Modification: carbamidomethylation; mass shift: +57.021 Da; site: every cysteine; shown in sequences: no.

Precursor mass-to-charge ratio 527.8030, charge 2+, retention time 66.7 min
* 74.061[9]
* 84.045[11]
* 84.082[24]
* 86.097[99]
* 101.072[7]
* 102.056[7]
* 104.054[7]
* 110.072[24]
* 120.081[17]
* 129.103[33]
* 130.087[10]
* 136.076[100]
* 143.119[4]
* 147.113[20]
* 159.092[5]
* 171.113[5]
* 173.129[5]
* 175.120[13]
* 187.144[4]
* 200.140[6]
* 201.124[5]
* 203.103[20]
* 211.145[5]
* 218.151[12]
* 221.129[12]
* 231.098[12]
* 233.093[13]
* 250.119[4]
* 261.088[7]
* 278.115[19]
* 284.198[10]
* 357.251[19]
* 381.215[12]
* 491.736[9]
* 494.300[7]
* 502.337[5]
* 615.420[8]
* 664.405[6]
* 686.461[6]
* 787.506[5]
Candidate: YNLGILYAK (99%)
Elemental formula: C51H79N11O13
Mass error: +5.3 ppm
Explained intensity: 63%
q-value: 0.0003
Precursor neutral mass: 1053.591 Da
Order not fixed by the main ion series: Y1-N2, G4-I5
Peak annotations:
- Imm-K-NH3, 84.08
- Imm-L/I, 86.10
- y1-H2O+, 129.10
- y1-NH3+, 130.09
- Imm-Y, 136.08
- LG-CO internal, 143.12
- y1+, 147.11
- LG internal, 171.11
- y2-H2O+, 200.14
- y2-NH3+, 201.12
- y2+, 218.15
- a2+, 250.12
- b2-NH3+, 261.09
- b2+, 278.12
- LGI internal, 284.20
- y3+, 381.22
- y4+, 494.30
- y6+, 664.41

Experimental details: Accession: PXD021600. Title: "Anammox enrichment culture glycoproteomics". Species in the dataset: Candidatus Kuenenia stuttgartensis and Candidatus Brocadia sapporoensis. Sample conditions: material: enrichment culture biomass. Cleaved with trypsin. Fragmentation by HCD; spectra measured on Q Exactive.